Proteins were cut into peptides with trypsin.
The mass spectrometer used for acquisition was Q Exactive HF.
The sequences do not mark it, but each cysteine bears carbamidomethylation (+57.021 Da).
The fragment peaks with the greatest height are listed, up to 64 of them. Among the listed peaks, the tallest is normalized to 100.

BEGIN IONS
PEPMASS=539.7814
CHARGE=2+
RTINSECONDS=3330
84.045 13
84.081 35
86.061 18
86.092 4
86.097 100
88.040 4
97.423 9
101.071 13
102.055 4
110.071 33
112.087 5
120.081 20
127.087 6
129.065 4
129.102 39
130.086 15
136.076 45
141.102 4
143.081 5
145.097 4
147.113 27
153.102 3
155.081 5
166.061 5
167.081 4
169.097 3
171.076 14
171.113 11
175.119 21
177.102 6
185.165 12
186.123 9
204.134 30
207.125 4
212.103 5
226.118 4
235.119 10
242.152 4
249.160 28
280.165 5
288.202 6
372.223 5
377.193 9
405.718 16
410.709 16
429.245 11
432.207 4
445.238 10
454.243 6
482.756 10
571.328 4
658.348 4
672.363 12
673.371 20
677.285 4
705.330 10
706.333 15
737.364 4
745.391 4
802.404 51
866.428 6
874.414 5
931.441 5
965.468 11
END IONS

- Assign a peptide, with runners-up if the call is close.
  LYGSSGPELR, 99%

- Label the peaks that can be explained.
  * 86.097 = Imm-L/I
* 802.404 = y(8)
* 136.076 = Imm-Y
* 249.160 = a(2)
* 175.119 = y(1)
* 84.045 = Imm-E-H2O
* 965.468 = y(9)
* 288.202 = y(2)
* 112.087 = Imm-R-NH3
* 102.055 = Imm-E
* 658.348 = y(6)
* 745.391 = y(7)
* 571.328 = y(5)

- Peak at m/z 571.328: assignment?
  m/z 571.328 is identified as y(5), representing the last 5 residues (GPELR), charge 1+.